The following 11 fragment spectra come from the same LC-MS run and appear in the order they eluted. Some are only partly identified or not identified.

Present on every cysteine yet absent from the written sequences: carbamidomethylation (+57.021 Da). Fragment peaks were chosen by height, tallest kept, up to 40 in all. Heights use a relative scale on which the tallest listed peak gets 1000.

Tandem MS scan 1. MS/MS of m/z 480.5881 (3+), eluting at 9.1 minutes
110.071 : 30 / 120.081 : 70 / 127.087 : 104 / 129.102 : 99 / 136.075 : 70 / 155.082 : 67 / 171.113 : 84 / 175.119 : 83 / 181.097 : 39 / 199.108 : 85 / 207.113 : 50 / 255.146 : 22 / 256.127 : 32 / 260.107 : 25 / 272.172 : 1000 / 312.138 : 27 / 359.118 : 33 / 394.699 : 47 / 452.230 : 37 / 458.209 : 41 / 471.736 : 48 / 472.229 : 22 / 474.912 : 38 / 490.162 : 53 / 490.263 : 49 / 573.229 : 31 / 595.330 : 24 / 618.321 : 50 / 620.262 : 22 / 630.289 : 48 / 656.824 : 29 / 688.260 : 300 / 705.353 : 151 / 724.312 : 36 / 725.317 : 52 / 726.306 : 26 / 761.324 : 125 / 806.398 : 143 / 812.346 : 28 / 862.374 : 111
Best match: NRPINVNHYANK (0.60)
Matched peaks: 595.330 [b5], 129.102 [y1-H2O], 474.912 [prec-NH3³⁺], 110.071 [immonium H], 136.075 [immonium Y]
Likely also present: GPTSQDSIR (2+), giving 155.082 [b2], 175.119 [y1], 256.127 [b3], 490.263 [y4], 618.321 [y5], 705.353 [y6], 806.398 [y7]

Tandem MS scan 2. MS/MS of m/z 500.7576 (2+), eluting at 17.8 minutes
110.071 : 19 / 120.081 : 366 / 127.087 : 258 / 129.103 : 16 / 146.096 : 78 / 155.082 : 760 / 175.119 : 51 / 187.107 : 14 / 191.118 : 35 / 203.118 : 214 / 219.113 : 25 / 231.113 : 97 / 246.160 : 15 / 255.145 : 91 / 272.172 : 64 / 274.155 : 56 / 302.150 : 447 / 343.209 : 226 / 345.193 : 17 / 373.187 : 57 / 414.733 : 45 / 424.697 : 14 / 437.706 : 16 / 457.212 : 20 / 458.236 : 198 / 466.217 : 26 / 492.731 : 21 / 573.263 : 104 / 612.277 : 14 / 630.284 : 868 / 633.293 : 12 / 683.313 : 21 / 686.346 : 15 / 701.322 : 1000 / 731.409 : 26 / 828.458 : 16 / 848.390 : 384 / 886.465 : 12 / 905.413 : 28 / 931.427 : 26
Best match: GDPSEQLVR (0.90)
Modifications: none
Theoretical neutral mass: 999.4985 Da
Backbone bonds with an ion: 3 of 8
Matched peaks: 175.119 [y1], 731.409 [y6], 828.458 [y7], 414.733 [y7²⁺]

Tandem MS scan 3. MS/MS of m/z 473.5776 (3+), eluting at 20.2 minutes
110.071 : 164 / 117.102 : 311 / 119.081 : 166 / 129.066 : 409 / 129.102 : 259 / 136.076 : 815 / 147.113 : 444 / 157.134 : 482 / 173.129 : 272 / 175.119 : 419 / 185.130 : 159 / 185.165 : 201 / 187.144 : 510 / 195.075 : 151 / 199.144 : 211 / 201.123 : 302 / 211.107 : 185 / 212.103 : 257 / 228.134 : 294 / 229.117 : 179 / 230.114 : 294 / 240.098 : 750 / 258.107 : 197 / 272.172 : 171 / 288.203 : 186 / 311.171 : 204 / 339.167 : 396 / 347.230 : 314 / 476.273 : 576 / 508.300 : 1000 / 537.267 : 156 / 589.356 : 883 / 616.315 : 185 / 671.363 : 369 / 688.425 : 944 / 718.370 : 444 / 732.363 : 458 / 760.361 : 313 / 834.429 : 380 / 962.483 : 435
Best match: VQTQQYYPHVR (0.99)
Modifications: none
Theoretical neutral mass: 1417.7102 Da
Backbone bonds with an ion: 6 of 10
Matched peaks: 175.119 [y1], 508.300 [y4], 671.363 [y5], 834.429 [y6], 962.483 [y7], 228.134 [b2], 537.267 [y8-NH3²⁺], 211.107 [b2-NH3], 311.171 [b3-H2O], 110.071 [immonium H], 136.076 [immonium Y]

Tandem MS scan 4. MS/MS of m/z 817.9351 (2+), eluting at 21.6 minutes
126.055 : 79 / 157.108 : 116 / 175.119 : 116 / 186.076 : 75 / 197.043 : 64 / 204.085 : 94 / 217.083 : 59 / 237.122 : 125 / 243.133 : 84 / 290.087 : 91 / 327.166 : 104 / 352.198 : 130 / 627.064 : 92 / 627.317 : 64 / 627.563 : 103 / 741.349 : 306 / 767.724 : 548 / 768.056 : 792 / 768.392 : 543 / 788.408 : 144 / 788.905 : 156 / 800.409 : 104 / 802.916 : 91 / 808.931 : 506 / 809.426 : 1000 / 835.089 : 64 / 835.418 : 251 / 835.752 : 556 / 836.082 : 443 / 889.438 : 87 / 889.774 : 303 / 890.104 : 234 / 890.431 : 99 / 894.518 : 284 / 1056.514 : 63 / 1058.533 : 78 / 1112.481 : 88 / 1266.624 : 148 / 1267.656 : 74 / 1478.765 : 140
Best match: RPSTSPDVLQGQPPR (0.90)
Modifications: none
Theoretical neutral mass: 1633.8536 Da
Backbone bonds with an ion: 4 of 14
Matched peaks: 175.119 [y1], 894.518 [y8], 1478.765 [y14], 741.349 [b7], 1266.624 [b12], 157.108 [y1-H2O], 352.198 [y3-NH3], 808.931 [prec-H2O²⁺], 809.426 [prec-NH3²⁺]

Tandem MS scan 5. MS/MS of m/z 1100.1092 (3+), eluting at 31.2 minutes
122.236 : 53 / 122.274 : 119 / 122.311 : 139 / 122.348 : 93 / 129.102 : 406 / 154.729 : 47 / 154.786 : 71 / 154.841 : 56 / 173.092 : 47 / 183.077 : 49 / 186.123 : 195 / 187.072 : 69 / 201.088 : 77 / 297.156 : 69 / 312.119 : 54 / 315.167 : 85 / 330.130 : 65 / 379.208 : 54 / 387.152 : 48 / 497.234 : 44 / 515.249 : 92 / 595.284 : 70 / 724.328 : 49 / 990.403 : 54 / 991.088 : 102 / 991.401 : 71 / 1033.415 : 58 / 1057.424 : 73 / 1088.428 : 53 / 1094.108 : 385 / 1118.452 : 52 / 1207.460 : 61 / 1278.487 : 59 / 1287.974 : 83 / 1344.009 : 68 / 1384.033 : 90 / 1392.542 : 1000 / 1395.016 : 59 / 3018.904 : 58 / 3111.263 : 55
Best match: EAEGKPLCSGRGECSCNQCSCFESEFGR (0.90)
Modifications: only the fixed ones
Theoretical neutral mass: 3297.3002 Da
Backbone bonds with an ion: 11 of 27
Matched peaks: 379.208 [y3], 595.284 [y5], 724.328 [y6], 1118.452 [y9], 1278.487 [y10], 1207.460 [y20²⁺], 1344.009 [y22²⁺], 1392.542 [y23²⁺], 990.403 [y25³⁺], 1033.415 [y26³⁺], 201.088 [b2], 330.130 [b3], 387.152 [b4], 515.249 [b5], 1384.033 [y23-NH3²⁺], 183.077 [b2-H2O], 312.119 [b3-H2O], 497.234 [b5-H2O], 173.092 [a2], 1094.108 [prec-H2O³⁺], 186.123 [GK internal], 187.072 [EG internal], 297.156 [EGK-H2O internal], 315.167 [EGK internal]

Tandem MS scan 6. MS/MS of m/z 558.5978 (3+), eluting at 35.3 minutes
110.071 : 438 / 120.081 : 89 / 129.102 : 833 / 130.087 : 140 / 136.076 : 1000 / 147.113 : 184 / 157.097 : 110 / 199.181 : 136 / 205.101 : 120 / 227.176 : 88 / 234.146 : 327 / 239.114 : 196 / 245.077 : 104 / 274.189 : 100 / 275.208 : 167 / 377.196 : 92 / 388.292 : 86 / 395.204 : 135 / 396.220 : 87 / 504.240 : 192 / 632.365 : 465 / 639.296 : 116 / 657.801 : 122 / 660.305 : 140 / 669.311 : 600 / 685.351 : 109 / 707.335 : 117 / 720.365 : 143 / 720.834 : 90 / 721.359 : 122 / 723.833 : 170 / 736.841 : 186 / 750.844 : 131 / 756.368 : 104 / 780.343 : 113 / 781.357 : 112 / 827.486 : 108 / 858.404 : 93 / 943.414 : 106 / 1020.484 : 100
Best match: YPVHFHLCGDVDSK (0.90)
Modifications: only the fixed ones
Theoretical neutral mass: 1672.7668 Da
Backbone bonds with an ion: 4 of 13
Matched peaks: 147.113 [y1], 234.146 [y2], 657.801 [y11²⁺], 707.335 [y12²⁺], 720.834 [b12²⁺], 129.102 [y1-H2O], 130.087 [y1-NH3], 110.071 [immonium H], 120.081 [immonium F], 136.076 [immonium Y]

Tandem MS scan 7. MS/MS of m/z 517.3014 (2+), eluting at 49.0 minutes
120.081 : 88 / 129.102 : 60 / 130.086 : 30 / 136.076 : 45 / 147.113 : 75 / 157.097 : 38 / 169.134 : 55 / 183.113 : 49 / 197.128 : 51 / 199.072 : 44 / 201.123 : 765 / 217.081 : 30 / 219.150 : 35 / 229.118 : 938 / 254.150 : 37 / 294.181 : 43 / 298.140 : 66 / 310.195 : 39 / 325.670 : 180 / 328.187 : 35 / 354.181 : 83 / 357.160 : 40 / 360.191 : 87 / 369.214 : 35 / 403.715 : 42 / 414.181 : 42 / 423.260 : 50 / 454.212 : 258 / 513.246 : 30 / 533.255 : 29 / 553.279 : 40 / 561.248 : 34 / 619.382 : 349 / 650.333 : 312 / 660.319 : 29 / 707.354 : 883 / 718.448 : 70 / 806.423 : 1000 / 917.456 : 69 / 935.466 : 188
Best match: ESVVPVYIK (0.90)
Modifications: none
Theoretical neutral mass: 1032.5855 Da
Backbone bonds with an ion: 5 of 8
Matched peaks: 147.113 [y1], 423.260 [y3], 619.382 [y5], 310.195 [y5²⁺], 718.448 [y6], 217.081 [b2], 129.102 [y1-H2O], 130.086 [y1-NH3], 199.072 [b2-H2O], 298.140 [b3-H2O], 136.076 [immonium Y]
Likely also present: VEVGPVCFK (2+), giving 229.118 [b2], 294.181 [y2], 328.187 [b3], 454.212 [y3], 553.279 [y4], 650.333 [y5], 707.354 [y6], 806.423 [y7], 935.466 [y8]

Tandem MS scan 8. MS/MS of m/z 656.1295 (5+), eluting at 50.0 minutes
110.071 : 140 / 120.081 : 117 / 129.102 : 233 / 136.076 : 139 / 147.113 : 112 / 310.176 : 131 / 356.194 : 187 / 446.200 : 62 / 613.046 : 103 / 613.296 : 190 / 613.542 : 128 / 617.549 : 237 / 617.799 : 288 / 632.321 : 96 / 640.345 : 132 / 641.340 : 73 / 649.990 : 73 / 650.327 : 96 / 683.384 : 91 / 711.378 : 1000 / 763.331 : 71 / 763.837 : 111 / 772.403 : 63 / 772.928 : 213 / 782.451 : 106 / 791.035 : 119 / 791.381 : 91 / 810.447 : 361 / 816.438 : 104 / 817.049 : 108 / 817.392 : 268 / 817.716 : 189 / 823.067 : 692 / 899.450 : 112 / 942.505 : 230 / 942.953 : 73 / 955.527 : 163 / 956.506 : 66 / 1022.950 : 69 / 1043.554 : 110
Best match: VSRPEAAVPGYQHSSESVNTHTPQFFIYK (0.90)
Modifications: none
Theoretical neutral mass: 3275.6000 Da
Backbone bonds with an ion: 10 of 28
Matched peaks: 147.113 [y1], 310.176 [y2], 942.505 [y7], 1043.554 [y8], 641.340 [y10²⁺], 899.450 [y15²⁺], 942.953 [y16²⁺], 823.067 [y21³⁺], 640.345 [b6], 711.378 [b7], 356.194 [b7²⁺], 810.447 [b8], 129.102 [y1-H2O], 632.321 [y10-H2O²⁺], 683.384 [a7], 782.451 [a8], 110.071 [immonium H], 120.081 [immonium F], 136.076 [immonium Y]

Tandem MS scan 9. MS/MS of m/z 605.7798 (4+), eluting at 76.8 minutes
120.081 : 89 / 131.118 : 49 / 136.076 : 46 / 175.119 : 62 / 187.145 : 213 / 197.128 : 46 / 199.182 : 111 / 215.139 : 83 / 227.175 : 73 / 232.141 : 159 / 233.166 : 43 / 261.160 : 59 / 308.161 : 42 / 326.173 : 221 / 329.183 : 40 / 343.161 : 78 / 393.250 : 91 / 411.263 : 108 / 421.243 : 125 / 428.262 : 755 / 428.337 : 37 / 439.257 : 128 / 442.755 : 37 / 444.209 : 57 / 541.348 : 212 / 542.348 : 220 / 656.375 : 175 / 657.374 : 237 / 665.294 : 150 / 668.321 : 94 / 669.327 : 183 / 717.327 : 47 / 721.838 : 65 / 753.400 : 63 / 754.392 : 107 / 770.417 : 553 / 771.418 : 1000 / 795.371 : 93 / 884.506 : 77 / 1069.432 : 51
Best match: LQMCHLLEYFCDQELQHR (0.60)
Matched peaks: 175.119 [y1], 668.321 [b10²⁺], 120.081 [immonium F], 136.076 [immonium Y]

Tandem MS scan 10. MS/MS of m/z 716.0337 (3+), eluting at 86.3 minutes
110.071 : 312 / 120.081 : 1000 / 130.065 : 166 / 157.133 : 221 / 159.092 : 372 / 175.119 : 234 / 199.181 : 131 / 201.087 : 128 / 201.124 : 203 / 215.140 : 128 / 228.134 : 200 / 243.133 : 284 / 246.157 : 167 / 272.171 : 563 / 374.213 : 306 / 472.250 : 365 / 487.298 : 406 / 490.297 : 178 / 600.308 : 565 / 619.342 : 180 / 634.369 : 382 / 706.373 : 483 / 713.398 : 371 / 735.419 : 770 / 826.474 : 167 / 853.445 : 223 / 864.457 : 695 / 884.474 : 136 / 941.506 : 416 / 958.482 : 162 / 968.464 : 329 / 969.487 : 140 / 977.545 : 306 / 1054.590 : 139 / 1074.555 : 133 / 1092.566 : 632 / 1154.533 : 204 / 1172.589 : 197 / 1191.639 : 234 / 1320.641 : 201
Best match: ALWEETSFQLDLLQAEPR (0.90)
Modifications: none
Theoretical neutral mass: 2145.0742 Da
Backbone bonds with an ion: 8 of 17
Matched peaks: 175.119 [y1], 272.171 [y2], 472.250 [y4], 600.308 [y5], 713.398 [y6], 826.474 [y7], 941.506 [y8], 1054.590 [y9], 157.133 [a2], 120.081 [immonium F], 159.092 [immonium W]
Likely also present: IEIESFFEGEDFSETLTR (3+), giving 243.133 [b2], 490.297 [y4], 619.342 [y5], 706.373 [y6], 853.445 [y7], 968.464 [y8], 1154.533 [y10]

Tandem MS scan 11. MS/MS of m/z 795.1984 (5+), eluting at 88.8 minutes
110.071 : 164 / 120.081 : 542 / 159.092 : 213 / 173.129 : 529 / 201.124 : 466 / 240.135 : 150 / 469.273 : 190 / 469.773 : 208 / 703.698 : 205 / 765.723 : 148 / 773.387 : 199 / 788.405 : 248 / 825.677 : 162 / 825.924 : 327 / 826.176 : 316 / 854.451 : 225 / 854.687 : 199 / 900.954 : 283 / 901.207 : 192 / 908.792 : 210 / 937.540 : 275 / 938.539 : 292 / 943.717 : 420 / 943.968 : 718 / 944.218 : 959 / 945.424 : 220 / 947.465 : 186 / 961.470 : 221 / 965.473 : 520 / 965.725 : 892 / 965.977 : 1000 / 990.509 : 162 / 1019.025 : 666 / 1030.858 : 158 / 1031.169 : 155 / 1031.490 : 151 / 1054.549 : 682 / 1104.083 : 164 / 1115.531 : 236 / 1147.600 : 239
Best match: LSGDWNPLHIDPDFASVAGFEKPILHGLCTFGFSAR (0.90)
Modifications: only the fixed ones
Theoretical neutral mass: 3970.9465 Da
Backbone bonds with an ion: 10 of 35
Matched peaks: 945.424 [y8], 1115.531 [y10], 788.405 [y14²⁺], 990.509 [y17²⁺], 1019.025 [y18²⁺], 1054.549 [y19²⁺], 1104.083 [y20²⁺], 1147.600 [y21²⁺], 908.792 [y25³⁺], 201.124 [b2], 240.135 [b3-H2O], 173.129 [a2], 110.071 [immonium H], 120.081 [immonium F], 159.092 [immonium W]

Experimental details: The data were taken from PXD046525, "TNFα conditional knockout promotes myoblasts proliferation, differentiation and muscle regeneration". Sample origin: Mus musculus. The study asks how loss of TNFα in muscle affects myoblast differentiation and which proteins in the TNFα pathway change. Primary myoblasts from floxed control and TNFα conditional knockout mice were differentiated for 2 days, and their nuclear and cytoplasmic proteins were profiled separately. The peptides result from digestion with trypsin. How were the spectra acquired? On Orbitrap Exploris 480, using HCD.